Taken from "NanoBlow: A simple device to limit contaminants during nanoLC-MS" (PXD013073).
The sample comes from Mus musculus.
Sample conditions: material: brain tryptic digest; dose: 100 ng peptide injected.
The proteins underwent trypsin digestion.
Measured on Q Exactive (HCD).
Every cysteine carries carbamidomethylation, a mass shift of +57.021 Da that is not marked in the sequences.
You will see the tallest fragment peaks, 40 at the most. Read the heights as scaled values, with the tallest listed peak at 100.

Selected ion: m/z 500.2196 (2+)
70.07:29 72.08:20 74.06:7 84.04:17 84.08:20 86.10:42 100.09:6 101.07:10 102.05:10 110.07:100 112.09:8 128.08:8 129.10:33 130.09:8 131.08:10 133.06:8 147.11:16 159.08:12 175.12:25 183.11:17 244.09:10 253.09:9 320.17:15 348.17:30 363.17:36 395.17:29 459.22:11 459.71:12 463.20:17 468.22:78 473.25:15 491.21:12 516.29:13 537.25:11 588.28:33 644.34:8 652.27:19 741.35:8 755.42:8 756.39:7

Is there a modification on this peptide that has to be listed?
Yes; cyclisation to pyroglutamate on the N-terminus and oxidation on M7.

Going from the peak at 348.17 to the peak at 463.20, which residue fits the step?
Measured gap 115.03 versus residue mass 115.03: a match to aspartate (D).

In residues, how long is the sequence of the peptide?
It has 8 residues.

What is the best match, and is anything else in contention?
[Gln->pyro-Glu]-QVHDTNM[Oxidation]R, 99%

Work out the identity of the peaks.
Imm-V 72.08, Imm-T 74.06, a1 84.04, Imm-Q 101.07, Imm-H 110.07, Imm-R-17 112.09, y1 175.12, a2 183.11, a3 320.17, b3 348.17, y6-64^2 363.17, y6^2 395.17, b4 463.20, prec-64^2 468.22, y4-64 473.25, prec-18^2 491.21, y4 537.25, y5-64 588.28, y5 652.27